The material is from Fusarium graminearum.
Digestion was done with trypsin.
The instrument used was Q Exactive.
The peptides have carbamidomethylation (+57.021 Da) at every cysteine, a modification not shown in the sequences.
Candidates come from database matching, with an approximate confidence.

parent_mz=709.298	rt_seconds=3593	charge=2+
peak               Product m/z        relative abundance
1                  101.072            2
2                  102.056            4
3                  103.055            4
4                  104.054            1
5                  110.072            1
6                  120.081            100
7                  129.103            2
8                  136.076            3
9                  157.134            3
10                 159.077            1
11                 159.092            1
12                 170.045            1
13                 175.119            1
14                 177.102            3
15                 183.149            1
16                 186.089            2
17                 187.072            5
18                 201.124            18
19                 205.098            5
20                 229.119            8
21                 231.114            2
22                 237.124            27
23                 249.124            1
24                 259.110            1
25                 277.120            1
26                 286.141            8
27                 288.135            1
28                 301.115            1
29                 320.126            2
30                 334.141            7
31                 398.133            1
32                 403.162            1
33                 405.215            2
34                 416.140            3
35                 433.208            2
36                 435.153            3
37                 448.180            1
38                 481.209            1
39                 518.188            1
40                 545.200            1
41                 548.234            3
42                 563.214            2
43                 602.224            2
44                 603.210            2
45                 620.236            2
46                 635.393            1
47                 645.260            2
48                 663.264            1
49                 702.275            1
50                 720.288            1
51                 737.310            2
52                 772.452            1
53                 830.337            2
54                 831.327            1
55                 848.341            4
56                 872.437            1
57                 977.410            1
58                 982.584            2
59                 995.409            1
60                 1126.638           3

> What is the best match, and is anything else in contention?
DLGFDDGQFGEFA (99%)

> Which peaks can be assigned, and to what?
101.072 [Imm-Q], 102.056 [Imm-E], 120.081 [Imm-F], 159.077 [int GE-CO], 177.102 [int GF-CO], 186.089 [int GQ], 187.072 [int GE], 201.124 [a2], 205.098 [int GF], 229.119 [b2], 237.124 [y2], 249.124 [int EF-CO], 259.110 [int EF-H2O], 277.120 [int EF], 286.141 [b3], 301.115 [int DGQ], 320.126 [int GFD], 334.141 [int FGE], 405.215 [a4], 416.140 [int DDGQ], 433.208 [b4], 435.153 [int GFDD], 448.180 [int DGQF], 481.209 [int FGEF], 548.234 [b5], 645.260 [b6-H2O], 663.264 [b6], 702.275 [b7-H2O], 720.288 [b7], 830.337 [b8-H2O], 831.327 [b8-NH3], 848.341 [b8], 977.410 [b9-H2O], 995.409 [b9]

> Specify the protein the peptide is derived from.
NECAP PHear domain-containing protein (FUG_LOCUS18803, A0A2H3H3D1, Gibberella zeae), residues 242 to 254.

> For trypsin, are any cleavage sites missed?
It has none.